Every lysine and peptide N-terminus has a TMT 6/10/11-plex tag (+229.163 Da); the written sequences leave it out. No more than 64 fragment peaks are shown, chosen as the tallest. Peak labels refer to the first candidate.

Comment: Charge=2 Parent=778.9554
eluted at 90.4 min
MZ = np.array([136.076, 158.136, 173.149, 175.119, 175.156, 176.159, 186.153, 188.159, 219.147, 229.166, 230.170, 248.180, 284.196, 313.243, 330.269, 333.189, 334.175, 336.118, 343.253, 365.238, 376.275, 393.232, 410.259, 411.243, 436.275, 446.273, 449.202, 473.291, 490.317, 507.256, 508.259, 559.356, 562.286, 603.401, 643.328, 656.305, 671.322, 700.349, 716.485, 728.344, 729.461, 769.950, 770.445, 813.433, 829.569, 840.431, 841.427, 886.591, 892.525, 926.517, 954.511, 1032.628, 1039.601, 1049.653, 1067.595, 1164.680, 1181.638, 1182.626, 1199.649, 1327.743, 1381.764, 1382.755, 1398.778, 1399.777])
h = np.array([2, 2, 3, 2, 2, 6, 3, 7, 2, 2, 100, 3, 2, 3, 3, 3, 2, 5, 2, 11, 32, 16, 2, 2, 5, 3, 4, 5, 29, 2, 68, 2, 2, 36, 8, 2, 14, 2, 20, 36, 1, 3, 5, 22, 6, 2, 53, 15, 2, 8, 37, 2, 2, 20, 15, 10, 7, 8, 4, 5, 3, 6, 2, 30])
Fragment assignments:
ion	m/z
Imm-Y	136.076
tag ion	230.170
internal GLI	284.196
internal YGL	334.175
internal DYG	336.118
a1	365.238
y1	376.275
b1	393.232
internal DYGL	449.202
y2-NH3	473.291
y2	490.317
b2	508.259
y3	603.401
a3	643.328
b3	671.322
a4	700.349
y4	716.485
b4	728.344
parent-H2O^2	769.950
parent-NH3^2	770.445
a5	813.433
y5	829.569
b5	841.427
y6	886.591
a6	926.517
b6	954.511
y7-NH3	1032.628
a7	1039.601
y7	1049.653
b7	1067.595
y8	1164.680
b8	1181.638
Candidate: YDYGLILNK
Certainty: 99%
Mods: only the fixed ones
Theoretical neutral mass: 1555.9016 Da
Intensity explained: 83%
Residues the ladder does not order: none

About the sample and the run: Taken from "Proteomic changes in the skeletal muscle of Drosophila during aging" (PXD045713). organism=Drosophila melanogaster. Experimental condition: run type: fraction series; strain: w1118; material: thorax (skeletal muscle), male; mixed conditions: age 1 week and 8 weeks; fraction: 2. The enzyme used for digestion was trypsin. The spectra come from Orbitrap Fusion, and fragmentation was by HCD.